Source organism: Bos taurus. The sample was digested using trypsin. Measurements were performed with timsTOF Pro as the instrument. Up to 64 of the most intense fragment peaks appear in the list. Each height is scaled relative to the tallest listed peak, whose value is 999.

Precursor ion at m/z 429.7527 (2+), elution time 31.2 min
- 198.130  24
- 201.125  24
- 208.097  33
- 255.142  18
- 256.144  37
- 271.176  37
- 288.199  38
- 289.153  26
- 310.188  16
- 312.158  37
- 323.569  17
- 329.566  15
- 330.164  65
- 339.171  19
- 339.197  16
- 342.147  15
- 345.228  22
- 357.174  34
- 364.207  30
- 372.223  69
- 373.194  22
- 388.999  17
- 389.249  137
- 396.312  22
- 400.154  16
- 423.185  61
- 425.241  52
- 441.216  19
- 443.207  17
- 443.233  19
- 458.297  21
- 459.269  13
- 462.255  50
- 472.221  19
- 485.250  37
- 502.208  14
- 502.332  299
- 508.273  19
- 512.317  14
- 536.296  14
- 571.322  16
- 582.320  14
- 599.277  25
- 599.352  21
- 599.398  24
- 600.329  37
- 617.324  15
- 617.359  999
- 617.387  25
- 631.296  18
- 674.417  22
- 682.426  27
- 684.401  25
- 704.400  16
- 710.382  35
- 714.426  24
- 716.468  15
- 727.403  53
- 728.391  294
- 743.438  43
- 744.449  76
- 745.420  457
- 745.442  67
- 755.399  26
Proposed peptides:
1. LQDLTLR | confident
Mods: none
Mass error: -7.2 ppm
Intensity explained: 68%
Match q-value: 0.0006
From protein: Hypoxia up-regulated protein 1 (HYOU1, A0A3Q1MJM1)
Residues: 770-776
Identified fragments: 271.176: y2-NH3, 288.199: y2, 330.164: int DLT, 339.171: b3-H2O, 357.174: b3, 364.207: y6-H2O++, 372.223: y3-NH3, 389.249: y3, 502.332: y4, 599.352: y5-H2O, 600.329: y5-NH3, 617.359: y5, 684.401: b6, 727.403: y6-H2O, 728.391: y6-NH3, 745.420: y6